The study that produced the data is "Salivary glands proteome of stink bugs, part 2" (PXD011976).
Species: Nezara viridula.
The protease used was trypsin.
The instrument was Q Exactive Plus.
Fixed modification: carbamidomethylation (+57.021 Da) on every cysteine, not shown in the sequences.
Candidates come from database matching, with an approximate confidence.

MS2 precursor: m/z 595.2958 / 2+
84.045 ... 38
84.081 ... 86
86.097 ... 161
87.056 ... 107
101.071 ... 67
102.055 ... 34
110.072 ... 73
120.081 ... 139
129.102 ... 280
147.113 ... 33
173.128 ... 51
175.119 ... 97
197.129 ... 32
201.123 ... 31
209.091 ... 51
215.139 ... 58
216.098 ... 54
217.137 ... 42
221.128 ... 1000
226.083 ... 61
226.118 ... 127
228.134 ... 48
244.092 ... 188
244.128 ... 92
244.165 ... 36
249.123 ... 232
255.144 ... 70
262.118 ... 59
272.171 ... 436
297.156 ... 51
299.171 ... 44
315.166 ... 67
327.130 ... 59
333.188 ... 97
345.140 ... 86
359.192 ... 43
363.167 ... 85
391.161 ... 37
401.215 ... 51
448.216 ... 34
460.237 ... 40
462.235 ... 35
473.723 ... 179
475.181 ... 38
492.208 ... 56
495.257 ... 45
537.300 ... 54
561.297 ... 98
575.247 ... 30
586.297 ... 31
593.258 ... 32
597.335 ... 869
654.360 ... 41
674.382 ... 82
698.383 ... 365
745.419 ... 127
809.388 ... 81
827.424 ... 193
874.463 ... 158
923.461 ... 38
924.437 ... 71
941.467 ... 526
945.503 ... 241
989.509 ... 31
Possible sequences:
- TFNETPVEPR [99%]
Modifications: none | Molecular formula: C52H80N14O18 | Calculated monoisotopic mass: 1188.5775 Da | Intensity explained: 65% | Backbone bonds with an ion: 7 of 9 | Protein match: Coatomer subunit gamma (NEZAVI_LOCUS12748, A0A9P0HLX3) | Stretches of unproven order: T1-F2, P6-V7
Annotated peaks: 84.045 -> imm(E-H2O) | 87.056 -> imm(N) | 102.055 -> imm(E) | 120.081 -> imm(F) | 175.119 -> y(1) | 197.129 -> internal PV | 216.098 -> internal NE-CO | 221.128 -> a(2) | 226.083 -> internal NE-H2O | 244.092 -> internal NE | 249.123 -> b(2) | 255.144 -> y(2)-NH3 | 262.118 -> internal FN | 272.171 -> y(2) | 299.171 -> y(5)²⁺ | 327.130 -> internal NET-H2O | 345.140 -> internal NET | 363.167 -> b(3) | 391.161 -> internal FNE | 401.215 -> y(3) | 462.235 -> y(8)-H2O²⁺ | 475.181 -> b(4)-NH3 | 492.208 -> b(4) | 575.247 -> b(5)-H2O | 593.258 -> b(5) | 597.335 -> y(5) | 698.383 -> y(6) | 827.424 -> y(7) | 923.461 -> y(8)-H2O | 924.437 -> y(8)-NH3 | 941.467 -> y(8)